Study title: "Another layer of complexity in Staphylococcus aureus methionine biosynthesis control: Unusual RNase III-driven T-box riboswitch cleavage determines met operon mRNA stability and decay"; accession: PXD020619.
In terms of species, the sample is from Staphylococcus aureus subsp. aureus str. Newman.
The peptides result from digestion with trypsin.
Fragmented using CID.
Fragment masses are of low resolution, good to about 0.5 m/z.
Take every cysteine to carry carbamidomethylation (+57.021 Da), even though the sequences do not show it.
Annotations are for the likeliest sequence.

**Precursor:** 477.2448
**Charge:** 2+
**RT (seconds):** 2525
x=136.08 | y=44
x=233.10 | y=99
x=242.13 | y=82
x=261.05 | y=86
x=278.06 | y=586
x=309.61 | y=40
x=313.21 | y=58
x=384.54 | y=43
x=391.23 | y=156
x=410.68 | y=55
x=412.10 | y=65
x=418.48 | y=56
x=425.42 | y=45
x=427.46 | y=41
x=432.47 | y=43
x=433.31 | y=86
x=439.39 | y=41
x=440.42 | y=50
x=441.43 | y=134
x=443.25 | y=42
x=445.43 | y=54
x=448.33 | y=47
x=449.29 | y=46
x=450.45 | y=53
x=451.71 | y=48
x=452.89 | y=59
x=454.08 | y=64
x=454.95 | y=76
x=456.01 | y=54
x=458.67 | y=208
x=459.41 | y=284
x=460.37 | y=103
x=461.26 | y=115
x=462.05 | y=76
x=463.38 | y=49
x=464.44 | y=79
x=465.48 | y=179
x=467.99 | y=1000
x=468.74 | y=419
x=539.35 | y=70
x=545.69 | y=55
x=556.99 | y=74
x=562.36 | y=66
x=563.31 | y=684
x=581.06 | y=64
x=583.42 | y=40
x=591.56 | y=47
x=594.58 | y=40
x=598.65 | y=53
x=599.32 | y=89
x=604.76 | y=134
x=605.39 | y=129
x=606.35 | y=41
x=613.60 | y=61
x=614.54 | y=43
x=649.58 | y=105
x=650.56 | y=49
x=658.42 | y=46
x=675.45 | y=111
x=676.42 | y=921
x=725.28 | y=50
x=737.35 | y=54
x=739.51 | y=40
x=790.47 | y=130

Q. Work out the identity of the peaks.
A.
242.13  y2
313.21  y3
563.31  y5
676.42  y6
790.47  y7
278.06  b2
391.23  b3
658.42  y6-H2O
261.05  b2-NH3
461.26  b4-NH3
467.99  precursor-H2O++

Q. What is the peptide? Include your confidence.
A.
1) YNISYASK[Label:13C(6)15N(2)] [almost certain, 99%]

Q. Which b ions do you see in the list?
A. b2 and b3.